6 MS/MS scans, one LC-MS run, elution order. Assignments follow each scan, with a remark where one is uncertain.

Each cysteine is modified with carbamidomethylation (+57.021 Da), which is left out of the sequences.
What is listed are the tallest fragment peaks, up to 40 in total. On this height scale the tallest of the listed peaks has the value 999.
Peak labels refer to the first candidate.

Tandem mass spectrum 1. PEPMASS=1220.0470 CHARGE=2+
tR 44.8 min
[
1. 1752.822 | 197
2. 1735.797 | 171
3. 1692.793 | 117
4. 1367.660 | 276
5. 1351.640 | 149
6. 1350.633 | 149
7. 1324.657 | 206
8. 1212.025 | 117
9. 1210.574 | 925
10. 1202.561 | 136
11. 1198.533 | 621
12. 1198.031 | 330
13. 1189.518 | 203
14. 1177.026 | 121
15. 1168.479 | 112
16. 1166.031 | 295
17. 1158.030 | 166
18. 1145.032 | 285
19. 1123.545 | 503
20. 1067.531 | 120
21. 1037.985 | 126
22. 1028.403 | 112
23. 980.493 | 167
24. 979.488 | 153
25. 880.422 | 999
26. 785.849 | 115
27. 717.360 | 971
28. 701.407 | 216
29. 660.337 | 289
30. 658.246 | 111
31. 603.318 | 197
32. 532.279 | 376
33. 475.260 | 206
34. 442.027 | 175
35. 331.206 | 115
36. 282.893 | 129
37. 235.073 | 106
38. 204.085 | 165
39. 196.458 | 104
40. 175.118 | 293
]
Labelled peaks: -
Rank 1: not identified

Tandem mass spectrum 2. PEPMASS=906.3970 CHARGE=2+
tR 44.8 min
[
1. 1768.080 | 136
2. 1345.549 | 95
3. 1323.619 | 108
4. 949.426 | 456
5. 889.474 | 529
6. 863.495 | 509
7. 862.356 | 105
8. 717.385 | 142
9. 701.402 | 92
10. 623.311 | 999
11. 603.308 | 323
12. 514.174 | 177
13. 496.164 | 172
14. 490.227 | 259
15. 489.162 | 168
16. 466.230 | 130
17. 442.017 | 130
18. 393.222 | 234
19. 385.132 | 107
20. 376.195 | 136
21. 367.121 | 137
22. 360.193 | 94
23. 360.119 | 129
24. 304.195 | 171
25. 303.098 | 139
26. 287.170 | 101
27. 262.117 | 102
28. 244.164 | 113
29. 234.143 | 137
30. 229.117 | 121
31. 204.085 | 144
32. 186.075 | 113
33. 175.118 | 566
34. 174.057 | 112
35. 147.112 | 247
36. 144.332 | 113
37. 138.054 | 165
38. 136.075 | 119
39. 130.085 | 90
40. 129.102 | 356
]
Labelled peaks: -
Rank 1: unassigned

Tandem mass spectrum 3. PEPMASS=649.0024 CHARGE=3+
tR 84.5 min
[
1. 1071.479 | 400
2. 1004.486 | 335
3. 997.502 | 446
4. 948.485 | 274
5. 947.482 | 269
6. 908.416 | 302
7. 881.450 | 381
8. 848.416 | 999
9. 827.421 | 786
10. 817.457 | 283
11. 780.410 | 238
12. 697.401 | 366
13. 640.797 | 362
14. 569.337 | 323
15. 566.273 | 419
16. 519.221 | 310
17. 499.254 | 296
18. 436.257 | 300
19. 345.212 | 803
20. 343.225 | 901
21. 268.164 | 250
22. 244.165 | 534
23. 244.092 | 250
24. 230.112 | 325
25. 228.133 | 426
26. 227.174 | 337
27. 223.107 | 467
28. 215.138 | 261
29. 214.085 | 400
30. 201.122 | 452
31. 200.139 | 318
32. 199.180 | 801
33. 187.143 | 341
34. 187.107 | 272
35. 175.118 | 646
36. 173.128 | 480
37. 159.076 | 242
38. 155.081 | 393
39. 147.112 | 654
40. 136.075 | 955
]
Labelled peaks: -
Rank 1: unassigned

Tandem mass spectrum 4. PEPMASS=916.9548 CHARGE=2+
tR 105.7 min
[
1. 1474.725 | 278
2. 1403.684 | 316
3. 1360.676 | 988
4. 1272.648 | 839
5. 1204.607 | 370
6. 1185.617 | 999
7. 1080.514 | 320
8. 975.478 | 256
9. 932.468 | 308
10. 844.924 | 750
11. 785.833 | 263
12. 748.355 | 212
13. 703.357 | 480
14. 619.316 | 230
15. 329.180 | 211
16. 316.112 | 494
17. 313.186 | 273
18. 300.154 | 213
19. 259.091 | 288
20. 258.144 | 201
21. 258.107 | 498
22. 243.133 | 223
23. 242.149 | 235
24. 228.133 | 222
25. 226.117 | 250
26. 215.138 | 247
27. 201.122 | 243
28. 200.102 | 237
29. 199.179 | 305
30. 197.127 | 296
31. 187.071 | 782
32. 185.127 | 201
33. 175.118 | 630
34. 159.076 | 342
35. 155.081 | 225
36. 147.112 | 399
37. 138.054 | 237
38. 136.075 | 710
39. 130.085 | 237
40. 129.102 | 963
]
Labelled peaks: -
Rank 1: unassigned

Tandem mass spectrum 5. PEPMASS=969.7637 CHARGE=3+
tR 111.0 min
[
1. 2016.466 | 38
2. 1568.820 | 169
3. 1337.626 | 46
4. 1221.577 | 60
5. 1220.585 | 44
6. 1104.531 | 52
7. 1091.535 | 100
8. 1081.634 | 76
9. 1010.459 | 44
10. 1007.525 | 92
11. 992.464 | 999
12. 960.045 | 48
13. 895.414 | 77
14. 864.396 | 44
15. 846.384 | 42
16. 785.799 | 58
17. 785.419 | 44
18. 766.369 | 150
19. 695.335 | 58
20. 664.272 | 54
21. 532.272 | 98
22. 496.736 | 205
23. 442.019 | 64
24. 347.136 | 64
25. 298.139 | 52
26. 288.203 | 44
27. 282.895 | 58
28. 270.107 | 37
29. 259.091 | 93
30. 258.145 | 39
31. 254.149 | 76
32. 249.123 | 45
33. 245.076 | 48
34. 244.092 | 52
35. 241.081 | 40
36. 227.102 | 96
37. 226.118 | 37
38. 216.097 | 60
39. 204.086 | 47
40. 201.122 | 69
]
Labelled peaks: -
Rank 1: no reliable match

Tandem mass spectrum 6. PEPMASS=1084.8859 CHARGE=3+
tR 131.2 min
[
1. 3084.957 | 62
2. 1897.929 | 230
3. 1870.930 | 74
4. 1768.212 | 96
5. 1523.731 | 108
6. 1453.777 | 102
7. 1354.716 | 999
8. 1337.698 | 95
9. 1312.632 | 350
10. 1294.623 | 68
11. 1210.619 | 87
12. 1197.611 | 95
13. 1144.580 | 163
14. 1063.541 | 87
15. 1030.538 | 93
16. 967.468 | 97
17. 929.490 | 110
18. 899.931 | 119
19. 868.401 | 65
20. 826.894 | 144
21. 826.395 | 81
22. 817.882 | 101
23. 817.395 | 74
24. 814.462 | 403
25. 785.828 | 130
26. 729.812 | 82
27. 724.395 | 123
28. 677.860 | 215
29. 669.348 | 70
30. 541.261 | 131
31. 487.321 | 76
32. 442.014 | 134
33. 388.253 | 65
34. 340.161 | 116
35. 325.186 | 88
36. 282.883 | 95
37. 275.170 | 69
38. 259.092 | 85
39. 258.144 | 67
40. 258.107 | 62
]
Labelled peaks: -
Rank 1: not identified

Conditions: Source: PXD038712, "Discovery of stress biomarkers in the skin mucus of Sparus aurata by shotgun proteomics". The sample was prepared from Sparus aurata. The sample: material: skin mucus; treatment: hypoxia. The protease used was trypsin. Note that the instrument was Q Exactive.